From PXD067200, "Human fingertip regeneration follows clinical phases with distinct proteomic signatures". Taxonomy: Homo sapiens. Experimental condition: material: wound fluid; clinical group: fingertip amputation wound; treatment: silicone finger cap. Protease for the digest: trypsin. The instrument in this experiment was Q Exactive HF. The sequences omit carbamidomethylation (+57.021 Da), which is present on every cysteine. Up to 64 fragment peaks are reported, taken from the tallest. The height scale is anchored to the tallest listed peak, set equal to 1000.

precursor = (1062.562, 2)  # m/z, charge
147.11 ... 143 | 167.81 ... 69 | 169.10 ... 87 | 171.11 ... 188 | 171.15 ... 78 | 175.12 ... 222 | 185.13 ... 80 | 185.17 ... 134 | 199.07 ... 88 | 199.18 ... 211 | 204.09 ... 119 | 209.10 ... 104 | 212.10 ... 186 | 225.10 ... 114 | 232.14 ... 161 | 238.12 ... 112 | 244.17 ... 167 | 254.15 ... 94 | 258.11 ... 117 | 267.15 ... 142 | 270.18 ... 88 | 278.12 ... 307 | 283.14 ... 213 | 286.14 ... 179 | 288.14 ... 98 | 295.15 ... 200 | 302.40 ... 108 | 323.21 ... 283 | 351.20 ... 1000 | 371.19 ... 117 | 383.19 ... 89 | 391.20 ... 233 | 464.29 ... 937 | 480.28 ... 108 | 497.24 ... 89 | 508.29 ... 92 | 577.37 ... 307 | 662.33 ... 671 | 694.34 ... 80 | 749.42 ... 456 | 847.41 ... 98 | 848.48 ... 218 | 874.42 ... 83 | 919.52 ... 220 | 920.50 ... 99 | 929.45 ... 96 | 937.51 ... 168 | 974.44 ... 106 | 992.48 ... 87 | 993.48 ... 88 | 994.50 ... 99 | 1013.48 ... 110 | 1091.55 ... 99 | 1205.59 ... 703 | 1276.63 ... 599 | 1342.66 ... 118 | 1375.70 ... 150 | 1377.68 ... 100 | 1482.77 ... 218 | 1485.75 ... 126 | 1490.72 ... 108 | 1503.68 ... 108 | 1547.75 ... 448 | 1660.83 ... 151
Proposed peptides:
* [Delta:H(2)C(2)]-PGGLLLGDVAPNFEANTTVGR (prob. 80%)
Precursor neutral mass: 2123.109 Da
Peak annotations:
| m/z | ion |
|---|---|
| 351.20 | b4 |
| 464.29 | b5 |
| 1205.59 | y11 |
| 1276.63 | y12 |
| 749.42 | b8 |
| 1547.75 | y15 |
| 577.37 | b6 |
| 323.21 | a4 |
| 175.12 | y1 |
| 919.52 | b10 |
| 848.48 | b9 |
| 283.14 | internal APN |
| 171.11 | internal GL |
| 212.10 | internal PN |
| 286.14 | internal LGD |
| 232.14 | y2 |
| 1660.83 | y16 |
| 1375.70 | y13 |
| 238.12 | b3 |
| 1490.72 | y14 |
| 994.50 | y9 |
| 383.19 | internal DVAP |
| 169.10 | internal AP |